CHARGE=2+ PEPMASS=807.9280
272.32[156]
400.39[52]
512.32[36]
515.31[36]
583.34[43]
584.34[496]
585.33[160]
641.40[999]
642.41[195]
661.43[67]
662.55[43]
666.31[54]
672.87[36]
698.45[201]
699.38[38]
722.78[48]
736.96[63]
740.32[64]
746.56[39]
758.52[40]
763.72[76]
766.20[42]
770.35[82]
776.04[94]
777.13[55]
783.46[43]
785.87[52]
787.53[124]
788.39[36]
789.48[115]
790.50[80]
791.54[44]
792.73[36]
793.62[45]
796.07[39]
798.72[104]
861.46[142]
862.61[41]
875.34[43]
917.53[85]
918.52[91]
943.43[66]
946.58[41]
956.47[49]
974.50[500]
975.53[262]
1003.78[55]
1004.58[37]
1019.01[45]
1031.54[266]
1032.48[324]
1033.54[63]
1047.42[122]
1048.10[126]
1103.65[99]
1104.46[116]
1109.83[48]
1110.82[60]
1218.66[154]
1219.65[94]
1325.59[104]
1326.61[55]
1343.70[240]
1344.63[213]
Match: VALLDADIYGPSQPR
Estimated probability: 50%
Other possibilities: VAILDADIYGPSQPR 50%
Marked peaks, taking the likeliest candidate:
272.32  y2
400.39  y3
584.34  y5
641.40  y6
917.53  y8
1032.48  y9
1103.65  y10
1218.66  y11
666.31  y12(2+)
758.52  y14(2+)
512.32  b5
583.34  b6
698.45  b7
974.50  b9
1031.54  b10
1343.70  b13
793.62  b8-H2O
956.47  b9-H2O
783.46  a8
946.58  a9
798.72  p-H2O(2+)
585.33  y5 13C
642.41  y6 13C
699.38  b7 13C
975.53  b9 13C
1033.54  y9 13C
1219.65  y11 13C
1344.63  b13 13C

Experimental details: Species in the dataset: Bathymodiolus thermophilus and Bathymodiolus azoricus. Sample conditions: material: gill tissue. Proteins were proteolysed with trypsin. Low-resolution MS/MS; allow 0.5 m/z on fragment masses.